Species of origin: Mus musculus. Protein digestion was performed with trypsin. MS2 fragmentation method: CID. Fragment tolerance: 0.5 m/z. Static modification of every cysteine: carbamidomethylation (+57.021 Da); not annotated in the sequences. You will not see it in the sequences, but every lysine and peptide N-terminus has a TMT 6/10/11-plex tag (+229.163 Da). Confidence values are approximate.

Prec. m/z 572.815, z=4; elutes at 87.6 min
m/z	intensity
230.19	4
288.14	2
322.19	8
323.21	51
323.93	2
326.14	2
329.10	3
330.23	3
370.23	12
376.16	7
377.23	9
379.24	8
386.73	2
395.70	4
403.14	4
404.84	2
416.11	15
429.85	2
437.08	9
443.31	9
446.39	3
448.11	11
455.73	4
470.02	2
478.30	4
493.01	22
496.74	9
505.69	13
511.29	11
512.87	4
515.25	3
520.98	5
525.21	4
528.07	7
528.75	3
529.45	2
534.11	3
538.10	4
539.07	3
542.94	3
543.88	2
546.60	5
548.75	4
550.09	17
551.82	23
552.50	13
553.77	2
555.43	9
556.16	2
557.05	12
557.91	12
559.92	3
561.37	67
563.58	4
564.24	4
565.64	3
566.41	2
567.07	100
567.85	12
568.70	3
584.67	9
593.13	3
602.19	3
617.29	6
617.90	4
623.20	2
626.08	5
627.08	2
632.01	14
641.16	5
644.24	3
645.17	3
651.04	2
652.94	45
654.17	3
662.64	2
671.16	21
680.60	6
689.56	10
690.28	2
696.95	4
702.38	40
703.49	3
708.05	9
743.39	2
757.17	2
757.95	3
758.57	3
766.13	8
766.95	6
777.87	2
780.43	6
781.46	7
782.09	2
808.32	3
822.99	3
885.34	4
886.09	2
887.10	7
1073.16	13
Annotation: 652.94 y11++, 511.29 y13+++ +QV, 822.99 y14++ +L, 493.01 b7++, 702.38 y12++ or b11++
Peptide call: DIVSLQVAPLHPCQQPTR, probability 85%; alternatively none of these, probability 15%
Modifications: only the fixed ones
Elemental formula: C97[13C]4H167N28[15N]O29S
Monoisotopic mass: 2287.2310 Da
Share of listed intensity explained: 14%
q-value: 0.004
Source protein: F-box only protein 41 (Fbxo41, Q6NS60)
Location: 710-727
Organism: Mus musculus
Neutral mass: 2287.231 Da